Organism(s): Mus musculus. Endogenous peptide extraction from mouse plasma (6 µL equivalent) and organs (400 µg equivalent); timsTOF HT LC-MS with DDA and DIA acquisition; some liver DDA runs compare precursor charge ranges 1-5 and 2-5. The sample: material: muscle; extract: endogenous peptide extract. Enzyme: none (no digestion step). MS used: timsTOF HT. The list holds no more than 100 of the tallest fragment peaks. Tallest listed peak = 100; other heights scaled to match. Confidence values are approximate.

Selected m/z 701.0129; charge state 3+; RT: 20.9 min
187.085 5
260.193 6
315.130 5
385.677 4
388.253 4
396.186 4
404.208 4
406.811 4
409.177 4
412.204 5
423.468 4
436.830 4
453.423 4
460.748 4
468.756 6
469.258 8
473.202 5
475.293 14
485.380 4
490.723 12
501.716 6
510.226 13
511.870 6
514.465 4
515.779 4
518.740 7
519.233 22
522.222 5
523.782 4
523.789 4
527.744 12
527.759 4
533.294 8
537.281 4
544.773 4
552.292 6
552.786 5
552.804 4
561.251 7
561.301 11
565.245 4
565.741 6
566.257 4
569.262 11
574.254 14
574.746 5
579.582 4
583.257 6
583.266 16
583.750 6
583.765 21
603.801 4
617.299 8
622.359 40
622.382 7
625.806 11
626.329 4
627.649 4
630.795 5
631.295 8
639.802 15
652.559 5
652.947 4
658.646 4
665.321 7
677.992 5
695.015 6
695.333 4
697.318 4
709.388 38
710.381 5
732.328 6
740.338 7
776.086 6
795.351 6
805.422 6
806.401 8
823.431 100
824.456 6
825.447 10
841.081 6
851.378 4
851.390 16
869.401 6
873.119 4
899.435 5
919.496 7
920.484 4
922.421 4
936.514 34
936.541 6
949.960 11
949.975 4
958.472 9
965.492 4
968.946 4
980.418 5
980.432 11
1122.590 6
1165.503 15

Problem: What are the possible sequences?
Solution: GQTKSYGEEGQLNSFSQLK, very high

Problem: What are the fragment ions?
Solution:
y2: 260.193
internal EGQ: 315.130
y3: 388.253
y8(2+): 468.756
y4: 475.293
b9(2+): 490.723
b10-18(2+): 510.226
b10(2+): 519.233
y9-18(2+): 523.782
y10-18(2+): 552.292
y10-17(2+): 552.786
y10(2+): 561.301
b11-18(2+): 574.254
b11-17(2+): 574.746
b11(2+): 583.257
y11-17(2+): 617.299
y5: 622.359
b12-18(2+): 630.795
b12-17(2+): 631.295
b12(2+): 639.802
b6: 665.321
parent-18(3+): 695.015
parent-17(3+): 695.333
y6: 709.388
b14(2+): 740.338
y7-18: 805.422
y7-17: 806.401
y7: 823.431
b8: 851.390
y16-17(2+): 899.435
y8-17: 919.496
y8: 936.514
y17-17(2+): 949.960
y17(2+): 958.472
b18-18(2+): 968.946
b9: 980.432
b11: 1165.503

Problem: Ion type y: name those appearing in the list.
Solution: y2, y3, y4, y5, y6, y7, y8, y10 and y17.

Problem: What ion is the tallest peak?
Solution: Ion: y7. m/z: 823.431. Corresponds to the last 7 residues (NSFSQLK), charge 1+.